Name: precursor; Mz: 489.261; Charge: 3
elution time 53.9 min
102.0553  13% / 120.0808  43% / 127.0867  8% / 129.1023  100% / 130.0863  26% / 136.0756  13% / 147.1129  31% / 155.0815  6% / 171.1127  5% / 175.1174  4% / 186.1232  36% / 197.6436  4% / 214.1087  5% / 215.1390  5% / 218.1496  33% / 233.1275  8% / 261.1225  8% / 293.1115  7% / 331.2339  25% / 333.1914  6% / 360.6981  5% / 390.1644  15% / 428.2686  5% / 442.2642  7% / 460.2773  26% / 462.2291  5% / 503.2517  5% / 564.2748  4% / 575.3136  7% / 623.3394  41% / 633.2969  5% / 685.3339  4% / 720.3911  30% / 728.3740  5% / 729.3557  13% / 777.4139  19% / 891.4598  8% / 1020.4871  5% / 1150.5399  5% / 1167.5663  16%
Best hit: LGKFENGPYELAK
Certainty: very strong
Elemental formula: C68H104N16O20
Calculated mass: 1464.7613 Da
Matched intensity: 93%
Backbone bonds with an ion: 10 of 12
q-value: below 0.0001
Peaks accounted for: 102.0553 -> immonium E, 120.0808 -> immonium F, 127.0867 -> internal GP-CO, 129.1023 -> y1-H2O, 130.0863 -> y1-NH3, 136.0756 -> immonium Y, 147.1129 -> y1, 155.0815 -> internal GP, 171.1127 -> b2, 186.1232 -> internal GK, 218.1496 -> y2, 233.1275 -> internal PY-CO, 261.1225 -> internal PY, 293.1115 -> internal YE, 331.2339 -> y3, 333.1914 -> internal GKF, 360.6981 -> y6²⁺, 390.1644 -> internal PYE, 428.2686 -> b4-H2O, 442.2642 -> y4-H2O, 460.2773 -> y4, 503.2517 -> internal PYEL, 575.3136 -> b5, 623.3394 -> y5, 720.3911 -> y6, 728.3740 -> b7-H2O, 729.3557 -> b7-NH3, 777.4139 -> y7, 891.4598 -> y8, 1150.5399 -> y10-NH3, 1167.5663 -> y10

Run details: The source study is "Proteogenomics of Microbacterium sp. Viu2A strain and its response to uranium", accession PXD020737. Sample source (organism): Microbacterium sp. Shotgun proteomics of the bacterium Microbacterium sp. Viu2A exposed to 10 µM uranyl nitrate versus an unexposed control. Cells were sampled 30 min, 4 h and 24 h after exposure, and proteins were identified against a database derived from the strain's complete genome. Proteins separated briefly by SDS-PAGE, excised as polyacrylamide bands, trypsin-digested; peptides analysed by nanoLC-MS/MS on a Q Exactive HF with a 180-min gradient. Recorded for this sample: strain: Viu2A. Protease used: trypsin. Measured on Q Exactive HF.